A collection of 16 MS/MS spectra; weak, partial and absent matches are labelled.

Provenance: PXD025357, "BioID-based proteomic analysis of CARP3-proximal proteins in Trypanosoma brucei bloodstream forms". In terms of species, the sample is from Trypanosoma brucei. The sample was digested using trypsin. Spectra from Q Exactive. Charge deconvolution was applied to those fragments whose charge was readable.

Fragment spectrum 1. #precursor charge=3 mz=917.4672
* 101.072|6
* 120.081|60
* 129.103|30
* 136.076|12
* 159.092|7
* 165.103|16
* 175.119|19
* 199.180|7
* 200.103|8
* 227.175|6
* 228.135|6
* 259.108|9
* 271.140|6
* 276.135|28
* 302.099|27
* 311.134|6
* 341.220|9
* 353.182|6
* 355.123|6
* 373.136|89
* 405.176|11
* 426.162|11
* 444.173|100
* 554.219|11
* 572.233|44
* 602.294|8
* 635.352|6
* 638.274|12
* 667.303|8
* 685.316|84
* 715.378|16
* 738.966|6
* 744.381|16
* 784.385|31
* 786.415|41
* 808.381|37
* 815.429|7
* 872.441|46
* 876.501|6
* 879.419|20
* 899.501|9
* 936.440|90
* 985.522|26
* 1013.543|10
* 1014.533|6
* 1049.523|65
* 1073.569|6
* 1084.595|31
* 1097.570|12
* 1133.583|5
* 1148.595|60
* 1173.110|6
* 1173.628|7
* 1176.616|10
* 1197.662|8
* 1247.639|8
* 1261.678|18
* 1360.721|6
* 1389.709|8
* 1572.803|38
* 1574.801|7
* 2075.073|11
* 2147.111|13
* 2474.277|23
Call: FQEAQAGLGFKPDLAYNIALTYYR picked at isotope +1, probability 0.70; or FQEAQ[+0.9840]AGLGFKPDLAYNIALTYYR, probability 0.30
Either deamidation, or the instrument picked a heavier isotope.
Peak assignments, taking the likeliest candidate: 101.072 = immonium Q, 120.081 = immonium F, 136.076 = immonium Y, 175.119 = y1, 228.135 = internal GLG, 259.108 = b2-NH3, 271.140 = internal AQA, 276.135 = b2, 405.176 = b3, 602.294 = y4, 715.378 = y5, 786.415 = y6, 899.501 = y7, 1013.543 = y8, 1073.569 = y19 2+, 1173.110 = y21 2+, 1176.616 = y9, 1247.639 = y10, 1360.721 = y11, 1572.803 = y13, 2075.073 = y18, 2474.277 = y22

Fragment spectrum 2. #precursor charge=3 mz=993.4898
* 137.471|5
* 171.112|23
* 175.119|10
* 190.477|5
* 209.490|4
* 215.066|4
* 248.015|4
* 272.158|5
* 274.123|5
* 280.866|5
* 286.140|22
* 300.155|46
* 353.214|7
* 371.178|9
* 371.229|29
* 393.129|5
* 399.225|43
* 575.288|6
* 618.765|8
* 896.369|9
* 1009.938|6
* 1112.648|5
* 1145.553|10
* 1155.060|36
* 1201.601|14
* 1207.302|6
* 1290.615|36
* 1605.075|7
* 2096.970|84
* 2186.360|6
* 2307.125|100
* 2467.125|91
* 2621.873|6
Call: IGEVIC[+57.0215]PIPTNYTFGN[+0.9840]GELVLDDERR, probability 0.80; or IGEVIC[+57.0215]PIPTN[+0.9840]YTFGNGELVLDDERR, probability 0.05
Localization is not certain.
Peak assignments, taking the likeliest candidate: 171.112 = b2, 175.119 = y1, 272.158 = a3, 274.123 = internal IC[+57.0215], 286.140 = internal GEV, 300.155 = b3, 371.229 = a4, 399.225 = b4, 575.288 = y4, 1145.553 = y20-NH3 2+, 1201.601 = y10, 1290.615 = y22 2+, 2096.970 = y18, 2307.125 = y20, 2467.125 = y21

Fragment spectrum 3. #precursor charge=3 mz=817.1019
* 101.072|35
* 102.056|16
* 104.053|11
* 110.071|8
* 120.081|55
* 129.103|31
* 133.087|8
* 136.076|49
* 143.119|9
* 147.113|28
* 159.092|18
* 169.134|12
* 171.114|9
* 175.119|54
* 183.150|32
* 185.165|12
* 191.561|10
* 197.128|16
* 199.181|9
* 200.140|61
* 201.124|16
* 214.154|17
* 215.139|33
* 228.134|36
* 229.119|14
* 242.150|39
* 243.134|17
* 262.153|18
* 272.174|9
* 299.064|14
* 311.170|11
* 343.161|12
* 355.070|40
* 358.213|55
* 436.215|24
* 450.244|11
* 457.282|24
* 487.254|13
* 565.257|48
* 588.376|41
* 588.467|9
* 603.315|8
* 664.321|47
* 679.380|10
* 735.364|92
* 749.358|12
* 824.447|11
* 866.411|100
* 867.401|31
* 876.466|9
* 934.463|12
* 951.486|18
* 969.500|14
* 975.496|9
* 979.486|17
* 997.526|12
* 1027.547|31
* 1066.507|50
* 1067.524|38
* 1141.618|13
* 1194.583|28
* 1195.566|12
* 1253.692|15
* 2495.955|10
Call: KSVVEENLQLLQSLMAVESSSR picked at isotope +2, probability 0.99
Peak assignments: 101.072 = immonium Q, 102.056 = immonium E, 104.053 = immonium M, 175.119 = y1, 262.153 = y2, 436.215 = y4, 450.244 = b8 2+, 565.257 = y5, 664.321 = y6, 735.364 = y7, 866.411 = y8, 979.486 = y9, 997.526 = b18-H2O 2+, 1027.547 = b9, 1066.507 = y10, 1194.583 = y11, 1253.692 = b11

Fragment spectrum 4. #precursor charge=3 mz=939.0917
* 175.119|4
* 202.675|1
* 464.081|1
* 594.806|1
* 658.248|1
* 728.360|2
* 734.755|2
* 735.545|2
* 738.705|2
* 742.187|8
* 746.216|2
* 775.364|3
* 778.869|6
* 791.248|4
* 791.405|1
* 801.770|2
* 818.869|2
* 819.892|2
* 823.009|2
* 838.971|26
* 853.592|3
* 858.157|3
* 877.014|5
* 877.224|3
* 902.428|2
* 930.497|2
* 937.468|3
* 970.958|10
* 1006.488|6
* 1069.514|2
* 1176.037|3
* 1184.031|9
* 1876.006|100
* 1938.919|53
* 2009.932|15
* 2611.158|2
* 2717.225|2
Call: EGLM[+15.9949]NDQAPQEERQPTEESEPVQR picked at isotope +2, probability 0.90
Peak assignments: 175.119 = y1, 658.248 = b6-H2O, 728.360 = y12 2+, 1069.514 = y18 2+, 1184.031 = y20 2+, 1938.919 = y16, 2009.932 = y17

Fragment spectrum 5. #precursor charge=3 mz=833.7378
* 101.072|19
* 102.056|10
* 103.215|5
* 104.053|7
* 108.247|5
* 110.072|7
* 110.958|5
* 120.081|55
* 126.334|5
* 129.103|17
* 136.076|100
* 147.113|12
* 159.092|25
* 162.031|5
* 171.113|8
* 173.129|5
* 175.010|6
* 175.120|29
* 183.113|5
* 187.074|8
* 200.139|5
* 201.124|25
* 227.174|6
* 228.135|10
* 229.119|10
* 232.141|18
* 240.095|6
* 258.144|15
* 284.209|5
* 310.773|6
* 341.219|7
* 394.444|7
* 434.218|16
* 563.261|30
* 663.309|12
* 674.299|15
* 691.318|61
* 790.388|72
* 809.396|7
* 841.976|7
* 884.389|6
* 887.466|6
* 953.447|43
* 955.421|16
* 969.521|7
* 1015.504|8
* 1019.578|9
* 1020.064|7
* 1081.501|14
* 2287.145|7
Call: LQDELLNLYEDAQYVQEAMGR picked at isotope +1, probability 0.85
Peak assignments: 101.072 = immonium Q, 102.056 = immonium E, 104.053 = immonium M, 136.076 = immonium Y, 175.120 = y1, 200.139 = internal LN-CO, 227.174 = internal LL, 228.135 = internal LN, 232.141 = y2, 341.219 = internal LLN, 434.218 = y4, 563.261 = y5, 674.299 = y6-NH3, 691.318 = y6, 790.388 = y7, 809.396 = b7-NH3, 953.447 = y8, 1081.501 = y9

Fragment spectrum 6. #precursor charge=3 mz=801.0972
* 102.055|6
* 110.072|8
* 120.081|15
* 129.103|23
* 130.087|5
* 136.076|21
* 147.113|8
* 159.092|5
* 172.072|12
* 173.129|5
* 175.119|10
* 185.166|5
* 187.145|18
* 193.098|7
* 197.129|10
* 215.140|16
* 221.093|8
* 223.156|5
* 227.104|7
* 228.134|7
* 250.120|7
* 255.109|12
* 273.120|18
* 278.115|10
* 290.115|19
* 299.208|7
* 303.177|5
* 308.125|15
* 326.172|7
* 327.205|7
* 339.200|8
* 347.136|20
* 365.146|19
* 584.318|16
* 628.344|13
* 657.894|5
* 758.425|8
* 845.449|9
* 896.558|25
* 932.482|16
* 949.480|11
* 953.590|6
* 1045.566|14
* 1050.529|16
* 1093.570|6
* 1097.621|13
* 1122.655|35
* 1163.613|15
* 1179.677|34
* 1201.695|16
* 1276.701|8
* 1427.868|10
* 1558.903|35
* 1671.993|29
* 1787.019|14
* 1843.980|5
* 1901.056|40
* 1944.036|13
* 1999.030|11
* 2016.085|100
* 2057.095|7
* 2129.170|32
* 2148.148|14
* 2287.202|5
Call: ITELTTEIERLNEQEELIVK picked at isotope +1, probability 0.60; or ITELTTEIERLN[+0.9840]EQEELIVK, probability 0.20; or ITELTTEIERLNEQ[+0.9840]EELIVK, probability 0.05
Either deamidation, or the instrument picked a heavier isotope.
Peak assignments, taking the likeliest candidate: 102.055 = immonium E, 129.103 = y1-H2O, 130.087 = y1-NH3, 147.113 = y1, 187.145 = a2, 197.129 = b2-H2O, 215.140 = b2, 326.172 = b3-H2O, 1093.570 = y18 2+, 1944.036 = y16, 2057.095 = y17, 2287.202 = y19

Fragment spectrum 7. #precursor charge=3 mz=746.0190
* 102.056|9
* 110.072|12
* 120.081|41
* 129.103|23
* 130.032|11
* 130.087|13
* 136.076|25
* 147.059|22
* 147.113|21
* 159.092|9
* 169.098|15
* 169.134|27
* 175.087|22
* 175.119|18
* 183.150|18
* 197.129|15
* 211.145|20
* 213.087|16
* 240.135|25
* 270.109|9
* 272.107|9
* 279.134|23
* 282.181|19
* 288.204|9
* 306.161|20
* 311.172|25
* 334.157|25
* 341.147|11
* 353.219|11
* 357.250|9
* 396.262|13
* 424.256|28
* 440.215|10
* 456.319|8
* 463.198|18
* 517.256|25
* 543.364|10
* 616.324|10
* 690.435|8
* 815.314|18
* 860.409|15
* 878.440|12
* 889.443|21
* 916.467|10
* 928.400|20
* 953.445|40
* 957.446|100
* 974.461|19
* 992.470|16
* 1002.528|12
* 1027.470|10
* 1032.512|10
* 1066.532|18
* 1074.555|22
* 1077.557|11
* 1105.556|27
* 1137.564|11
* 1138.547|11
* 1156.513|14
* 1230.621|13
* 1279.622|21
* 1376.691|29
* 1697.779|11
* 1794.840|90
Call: RPPDSFEGAVM[+15.9949]ASASPLEAMR picked at isotope +1, probability 0.35; or AGDPVPC[+57.0215]EM[+15.9949]ALYHC[+57.0215]YPIVK, probability 0.25
Different peptides fit this precursor.
Peak assignments, taking the likeliest candidate: 102.056 = immonium E, 120.081 = immonium F, 175.119 = y1, 306.161 = y2, 957.446 = b9, 1032.512 = y10

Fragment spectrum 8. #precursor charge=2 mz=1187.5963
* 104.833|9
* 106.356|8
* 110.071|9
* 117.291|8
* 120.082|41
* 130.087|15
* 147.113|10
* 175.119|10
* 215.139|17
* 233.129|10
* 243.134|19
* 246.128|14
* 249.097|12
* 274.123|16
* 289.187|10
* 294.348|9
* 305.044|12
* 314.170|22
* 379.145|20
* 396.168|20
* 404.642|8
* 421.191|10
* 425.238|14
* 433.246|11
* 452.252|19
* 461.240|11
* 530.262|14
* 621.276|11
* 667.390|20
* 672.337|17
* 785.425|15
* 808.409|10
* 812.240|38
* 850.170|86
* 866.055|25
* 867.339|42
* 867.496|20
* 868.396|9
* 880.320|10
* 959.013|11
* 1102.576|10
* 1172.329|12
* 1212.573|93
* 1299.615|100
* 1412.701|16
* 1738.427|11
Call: IEAFC[+57.0215]IVQLSPNTDIGYYAAK picked at isotope +1, probability 0.99
Peak assignments: 120.082 = immonium F, 130.087 = y1-NH3, 147.113 = y1, 215.139 = a2, 243.134 = b2, 246.128 = internal C[+57.0215]I-CO, 274.123 = internal C[+57.0215]I, 289.187 = y3, 314.170 = b3, 379.145 = internal AFC[+57.0215], 421.191 = internal FC[+57.0215]I, 433.246 = a4, 452.252 = y4, 461.240 = b4, 621.276 = b5, 672.337 = y6, 785.425 = y7, 1212.573 = y11, 1299.615 = y12, 1412.701 = y13

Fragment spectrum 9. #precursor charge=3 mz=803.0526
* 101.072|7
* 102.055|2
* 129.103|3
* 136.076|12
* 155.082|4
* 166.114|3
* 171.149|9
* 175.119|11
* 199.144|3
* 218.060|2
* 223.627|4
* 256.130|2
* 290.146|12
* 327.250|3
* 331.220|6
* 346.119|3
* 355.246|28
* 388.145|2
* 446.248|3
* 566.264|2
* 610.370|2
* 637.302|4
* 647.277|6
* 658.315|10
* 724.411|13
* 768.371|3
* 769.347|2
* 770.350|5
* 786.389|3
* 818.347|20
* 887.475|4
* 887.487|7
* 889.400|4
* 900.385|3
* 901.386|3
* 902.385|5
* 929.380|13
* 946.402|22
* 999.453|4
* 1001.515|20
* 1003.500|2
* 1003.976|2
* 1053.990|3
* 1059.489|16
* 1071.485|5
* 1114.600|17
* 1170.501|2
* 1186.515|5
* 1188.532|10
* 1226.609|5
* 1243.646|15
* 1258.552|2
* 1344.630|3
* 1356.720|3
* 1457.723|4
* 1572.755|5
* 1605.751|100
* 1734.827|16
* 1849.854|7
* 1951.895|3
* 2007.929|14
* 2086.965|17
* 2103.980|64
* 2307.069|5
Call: RVVPGTNYNLEIQC[+57.0215]GM[+57.0215]IDDR, probability 0.70
Peak assignments: 101.072 = immonium Q, 102.055 = immonium E, 136.076 = immonium Y, 175.119 = y1, 256.130 = internal PGT, 290.146 = y2, 327.250 = a3, 346.119 = internal QC[+57.0215]G, 355.246 = b3, 388.145 = y3-NH3, 610.370 = b6, 647.277 = y10 2+, 724.411 = b7, 887.475 = b8, 1001.515 = b9, 1114.600 = b10, 1226.609 = b11-NH3, 1243.646 = b11, 1356.720 = b12

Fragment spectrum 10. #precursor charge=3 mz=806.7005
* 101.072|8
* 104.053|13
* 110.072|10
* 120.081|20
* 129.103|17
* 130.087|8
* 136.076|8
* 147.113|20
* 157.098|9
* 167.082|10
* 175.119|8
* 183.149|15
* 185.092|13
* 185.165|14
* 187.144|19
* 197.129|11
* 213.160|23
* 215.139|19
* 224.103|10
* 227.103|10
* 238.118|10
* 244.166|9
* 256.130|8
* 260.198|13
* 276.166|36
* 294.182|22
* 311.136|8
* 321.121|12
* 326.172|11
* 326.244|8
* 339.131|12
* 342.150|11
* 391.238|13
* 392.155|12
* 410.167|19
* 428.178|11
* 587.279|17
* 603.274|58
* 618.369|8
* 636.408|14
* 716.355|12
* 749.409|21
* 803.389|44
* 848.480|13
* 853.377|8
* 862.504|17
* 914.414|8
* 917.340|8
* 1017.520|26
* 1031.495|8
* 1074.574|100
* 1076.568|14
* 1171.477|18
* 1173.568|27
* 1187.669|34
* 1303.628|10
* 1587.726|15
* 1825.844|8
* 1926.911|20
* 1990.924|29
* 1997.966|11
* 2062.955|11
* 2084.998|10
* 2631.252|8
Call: N[+0.9840]GPSAFQQHM[+15.9949]NDPEVMNLMLK, probability 0.95
Peak assignments: 101.072 = immonium Q, 104.053 = immonium M, 110.072 = immonium H, 120.081 = immonium F, 129.103 = y1-H2O, 130.087 = y1-NH3, 147.113 = y1, 238.118 = internal PSA-H2O, 256.130 = internal PSA, 260.198 = y2, 326.172 = internal PEV, 339.131 = b4-H2O, 391.238 = y3, 410.167 = b5-H2O, 428.178 = b5, 618.369 = y5, 749.409 = y6, 848.480 = y7, 1031.495 = y17 2+, 1074.574 = y9, 1303.628 = y11, 1587.726 = y13, 1825.844 = y15-H2O, 1990.924 = y16, 1997.966 = y17-CH4SO, 2084.998 = y18-CH4SO

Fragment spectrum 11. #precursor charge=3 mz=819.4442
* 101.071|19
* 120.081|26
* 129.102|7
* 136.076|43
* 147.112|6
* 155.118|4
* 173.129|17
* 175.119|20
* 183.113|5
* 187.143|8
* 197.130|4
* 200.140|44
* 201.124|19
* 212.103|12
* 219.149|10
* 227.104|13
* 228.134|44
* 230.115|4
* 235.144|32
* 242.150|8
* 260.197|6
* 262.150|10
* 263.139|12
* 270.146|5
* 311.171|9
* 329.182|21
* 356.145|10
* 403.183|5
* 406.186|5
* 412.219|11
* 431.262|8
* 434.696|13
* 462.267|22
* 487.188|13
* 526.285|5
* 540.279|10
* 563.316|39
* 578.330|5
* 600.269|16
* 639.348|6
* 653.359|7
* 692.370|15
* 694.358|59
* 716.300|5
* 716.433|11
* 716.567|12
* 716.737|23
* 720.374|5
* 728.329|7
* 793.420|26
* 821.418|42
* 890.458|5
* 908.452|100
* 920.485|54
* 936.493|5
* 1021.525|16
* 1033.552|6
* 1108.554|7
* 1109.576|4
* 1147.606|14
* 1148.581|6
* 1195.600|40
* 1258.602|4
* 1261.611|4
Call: NITPNVTQLSIQNLVQ[+0.9840]NFGNIK, probability 0.95
Peak assignments: 101.071 = immonium Q, 120.081 = immonium F, 129.102 = y1-H2O, 147.112 = y1, 200.140 = a2, 228.134 = b2, 260.197 = y2, 311.171 = b3-H2O, 329.182 = b3, 412.219 = internal TPNV, 431.262 = y4, 540.279 = b5, 578.330 = y5, 639.348 = b6, 653.359 = internal PNVTQL, 692.370 = y6, 821.418 = y7, 920.485 = y8, 1147.606 = y10

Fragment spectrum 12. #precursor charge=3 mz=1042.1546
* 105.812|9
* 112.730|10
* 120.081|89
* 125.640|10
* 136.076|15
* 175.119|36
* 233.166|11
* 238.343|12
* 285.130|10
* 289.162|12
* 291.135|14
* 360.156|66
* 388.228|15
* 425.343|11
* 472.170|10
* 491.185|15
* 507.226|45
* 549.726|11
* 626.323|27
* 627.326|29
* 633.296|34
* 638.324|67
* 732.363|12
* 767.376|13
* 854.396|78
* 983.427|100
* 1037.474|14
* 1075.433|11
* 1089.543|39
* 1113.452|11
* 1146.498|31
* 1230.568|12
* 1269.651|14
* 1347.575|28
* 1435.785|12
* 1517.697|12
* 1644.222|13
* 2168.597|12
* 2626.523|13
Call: [+27.9949]-YVSFLSAGHVPTTEFLSNYESESYVNR, probability 0.40
Peak assignments: 120.081 = immonium F, 136.076 = immonium Y, 175.119 = y1, 289.162 = y2, 291.135 = b2, 360.156 = b3-H2O, 388.228 = y3, 507.226 = b4-H2O, 638.324 = b5, 767.376 = y6, 854.396 = y7, 983.427 = y8, 1089.543 = b10, 1146.498 = y9, 1269.651 = b12-H2O, 1347.575 = y11, 1517.697 = b14

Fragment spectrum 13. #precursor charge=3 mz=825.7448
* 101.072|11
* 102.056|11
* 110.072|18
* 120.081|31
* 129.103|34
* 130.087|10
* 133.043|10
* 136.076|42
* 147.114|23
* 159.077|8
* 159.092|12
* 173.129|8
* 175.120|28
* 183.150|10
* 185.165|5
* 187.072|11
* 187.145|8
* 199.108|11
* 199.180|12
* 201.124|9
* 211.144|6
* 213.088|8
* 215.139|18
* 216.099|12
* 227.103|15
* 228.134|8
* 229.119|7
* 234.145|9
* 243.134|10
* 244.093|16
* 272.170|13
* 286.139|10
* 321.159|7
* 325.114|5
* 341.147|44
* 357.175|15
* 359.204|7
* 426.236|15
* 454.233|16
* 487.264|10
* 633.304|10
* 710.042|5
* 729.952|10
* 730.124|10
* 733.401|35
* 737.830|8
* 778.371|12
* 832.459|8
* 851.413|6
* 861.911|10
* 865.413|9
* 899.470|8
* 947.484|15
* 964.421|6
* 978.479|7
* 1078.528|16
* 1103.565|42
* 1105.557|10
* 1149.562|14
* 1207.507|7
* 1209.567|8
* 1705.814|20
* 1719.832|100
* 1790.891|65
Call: KFLNTYNTENVAMDVFVQSPR picked at isotope +2, probability 0.70; or KFLN[+0.9840]TYNTENVAMDVFVQSPR picked at isotope +1, probability 0.10; or KFLNTYN[+0.9840]TENVAMDVFVQSPR picked at isotope +1, probability 0.05
Either deamidation, or the instrument picked a heavier isotope.
Peak assignments, taking the likeliest candidate: 101.072 = immonium Q, 102.056 = immonium E, 120.081 = immonium F, 136.076 = immonium Y, 175.120 = y1, 272.170 = y2, 359.204 = y3, 487.264 = y4, 733.401 = y6, 832.459 = y7, 861.911 = b15-H2O 2+, 947.484 = y8, 1078.528 = y9, 1149.562 = y10

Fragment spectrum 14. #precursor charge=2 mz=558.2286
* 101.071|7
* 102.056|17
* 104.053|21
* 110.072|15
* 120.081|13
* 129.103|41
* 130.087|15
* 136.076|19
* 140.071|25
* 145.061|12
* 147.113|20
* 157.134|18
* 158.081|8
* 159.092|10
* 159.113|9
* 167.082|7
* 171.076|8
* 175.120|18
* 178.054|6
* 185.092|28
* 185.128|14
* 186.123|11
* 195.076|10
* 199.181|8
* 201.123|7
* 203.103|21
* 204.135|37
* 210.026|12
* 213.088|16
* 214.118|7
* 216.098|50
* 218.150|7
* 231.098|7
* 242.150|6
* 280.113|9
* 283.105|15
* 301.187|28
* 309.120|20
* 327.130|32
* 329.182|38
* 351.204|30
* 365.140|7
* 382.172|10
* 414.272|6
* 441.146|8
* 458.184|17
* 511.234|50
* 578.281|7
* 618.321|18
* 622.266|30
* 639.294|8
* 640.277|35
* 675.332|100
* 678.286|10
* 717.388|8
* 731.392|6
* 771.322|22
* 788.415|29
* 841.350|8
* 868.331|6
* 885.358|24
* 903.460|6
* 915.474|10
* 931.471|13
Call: ETNMQ[+0.9840]C[+57.0215]FGK, probability 0.99
Peak assignments: 102.056 = a1, 104.053 = immonium M, 120.081 = immonium F, 129.103 = y1-H2O, 130.087 = y1-NH3, 147.113 = y1, 186.123 = y2-H2O, 203.103 = a2, 204.135 = y2, 213.088 = b2-H2O, 231.098 = b2, 327.130 = b3-H2O, 351.204 = y3, 511.234 = y4, 640.277 = y5, 771.322 = y6, 868.331 = y7-NH3, 885.358 = y7

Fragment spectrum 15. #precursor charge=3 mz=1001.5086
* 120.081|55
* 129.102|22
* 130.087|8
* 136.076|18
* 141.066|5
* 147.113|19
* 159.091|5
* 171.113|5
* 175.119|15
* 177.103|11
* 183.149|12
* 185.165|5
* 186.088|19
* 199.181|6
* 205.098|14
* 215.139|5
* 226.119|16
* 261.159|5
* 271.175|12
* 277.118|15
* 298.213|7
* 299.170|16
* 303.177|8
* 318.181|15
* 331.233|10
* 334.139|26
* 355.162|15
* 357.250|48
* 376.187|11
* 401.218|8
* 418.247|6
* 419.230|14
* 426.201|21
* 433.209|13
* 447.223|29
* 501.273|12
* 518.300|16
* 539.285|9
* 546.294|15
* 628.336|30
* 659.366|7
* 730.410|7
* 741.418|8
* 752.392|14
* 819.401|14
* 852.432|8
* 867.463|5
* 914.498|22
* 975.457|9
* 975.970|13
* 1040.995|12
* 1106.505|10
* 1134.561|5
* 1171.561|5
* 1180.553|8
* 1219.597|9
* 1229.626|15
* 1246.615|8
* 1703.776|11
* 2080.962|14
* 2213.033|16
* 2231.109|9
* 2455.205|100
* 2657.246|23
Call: LGFEVPQEALNVTLQDESYHANVDALK picked at isotope +2, probability 0.90
Peak assignments: 120.081 = immonium F, 129.102 = y1-H2O, 130.087 = y1-NH3, 136.076 = immonium Y, 147.113 = y1, 171.113 = b2, 299.170 = internal ALN, 318.181 = b3, 331.233 = y3, 334.139 = internal GFE, 355.162 = internal PQE, 376.187 = internal FEV, 419.230 = a4, 426.201 = internal PQEA, 433.209 = internal GFEV, 447.223 = b4, 518.300 = a5, 539.285 = internal PQEAL, 546.294 = b5, 659.366 = y6, 730.410 = y7, 852.432 = y15 2+, 867.463 = y8, 1171.561 = b21 2+, 1219.597 = b22-H2O 2+, 1246.615 = y11, 2213.033 = y20-NH3, 2455.205 = y22

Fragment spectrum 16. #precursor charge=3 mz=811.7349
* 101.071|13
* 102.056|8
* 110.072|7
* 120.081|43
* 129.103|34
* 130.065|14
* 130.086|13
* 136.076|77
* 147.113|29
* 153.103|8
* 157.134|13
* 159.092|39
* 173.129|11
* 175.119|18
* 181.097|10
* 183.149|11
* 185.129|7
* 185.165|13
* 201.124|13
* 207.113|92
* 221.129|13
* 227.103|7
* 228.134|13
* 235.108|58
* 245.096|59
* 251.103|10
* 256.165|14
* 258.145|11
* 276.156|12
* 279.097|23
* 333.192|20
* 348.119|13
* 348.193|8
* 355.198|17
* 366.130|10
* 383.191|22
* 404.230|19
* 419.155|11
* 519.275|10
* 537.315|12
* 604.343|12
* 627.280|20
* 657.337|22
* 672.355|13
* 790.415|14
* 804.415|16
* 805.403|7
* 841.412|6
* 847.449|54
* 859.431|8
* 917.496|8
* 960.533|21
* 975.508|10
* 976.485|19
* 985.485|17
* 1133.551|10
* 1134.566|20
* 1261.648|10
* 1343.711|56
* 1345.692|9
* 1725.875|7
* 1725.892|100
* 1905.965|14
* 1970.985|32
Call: SFLDPM[+15.9949]PEGVPLSELGLDKDEK picked at isotope +1, probability 0.95
Peak assignments: 102.056 = immonium E, 120.081 = immonium F, 129.103 = y1-H2O, 130.086 = y1-NH3, 147.113 = y1, 207.113 = a2, 235.108 = b2, 258.145 = y2-H2O, 276.156 = y2, 348.193 = b3, 383.191 = internal PEGV, 519.275 = y4, 627.280 = internal PM[+15.9949]PEGV, 672.355 = y12 2+, 804.415 = y7, 805.403 = prec-H2O 3+, 917.496 = y8, 976.485 = y18-H2O 2+, 985.485 = y18 2+, 1343.711 = y12, 1725.892 = y16